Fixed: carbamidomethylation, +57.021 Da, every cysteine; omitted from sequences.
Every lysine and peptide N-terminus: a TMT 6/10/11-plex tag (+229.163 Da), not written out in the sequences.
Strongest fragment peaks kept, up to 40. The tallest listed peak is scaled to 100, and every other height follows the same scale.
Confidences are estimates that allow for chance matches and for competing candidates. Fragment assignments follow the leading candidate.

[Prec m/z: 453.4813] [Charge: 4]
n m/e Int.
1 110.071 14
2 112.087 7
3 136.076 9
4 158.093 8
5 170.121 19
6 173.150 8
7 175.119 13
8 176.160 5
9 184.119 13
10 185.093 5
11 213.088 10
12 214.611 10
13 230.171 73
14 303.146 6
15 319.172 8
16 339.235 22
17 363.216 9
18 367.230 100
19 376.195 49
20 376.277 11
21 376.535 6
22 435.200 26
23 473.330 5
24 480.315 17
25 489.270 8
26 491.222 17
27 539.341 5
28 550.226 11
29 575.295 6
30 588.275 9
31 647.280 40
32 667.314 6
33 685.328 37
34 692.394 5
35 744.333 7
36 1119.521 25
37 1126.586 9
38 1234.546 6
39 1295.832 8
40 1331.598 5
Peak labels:
110.071  imm H
112.087  imm R-17
136.076  imm Y
158.093  y(1)-17
175.119  y(1)
184.119  b(1)^2
185.093  int(PD-28)
213.088  int(PD)
230.171  tag ion
319.172  y(3)
339.235  a(1)
367.230  b(1)
376.195  y(4)
435.200  int(DYR)
480.315  b(2)
491.222  y(5)
550.226  int(DYRD)
588.275  y(6)
647.280  int(PDYRD)
667.314  y(7)-18
685.328  y(7)
692.394  b(4)
744.333  int(PDYRDP)
1119.521  y(10)
1126.586  b(7)
1234.546  y(11)
1331.598  y(12)
Peptide call: HLPDYRDPPDGSGR
Match confidence: confident, 99%
PTMs: only the fixed ones | Elemental formula: C75[13C]4H120N23[15N]O25 | Calculated mass: 1809.8961 Da | Bond coverage: 10 of 13 | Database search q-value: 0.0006 | From protein: CDKN2AIP N-terminal-like protein (CDKN2AIPNL, Q96HQ2) | Location: 47-60 | Observed mass: 1809.896 Da | Order taken from the database: Y5-D7, S12-G13

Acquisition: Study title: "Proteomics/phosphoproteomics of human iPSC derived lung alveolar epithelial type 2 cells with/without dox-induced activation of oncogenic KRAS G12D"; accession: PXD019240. The specimen is from Homo sapiens. Conditions of this sample: strain: iPSC line with NKX2-1 GFP and SFTPC tdTomato reporters; material: iPSC-derived alveolar epithelial type 2 cells; genotype: doxycycline-inducible KRAS G12D in AAVS1; extract: whole proteome; tmt mix: doxycycline vs vehicle. Digestion enzyme: trypsin. MS used: Q Exactive HF-X. The software merged each recognised isotope cluster into one peak at charge 1.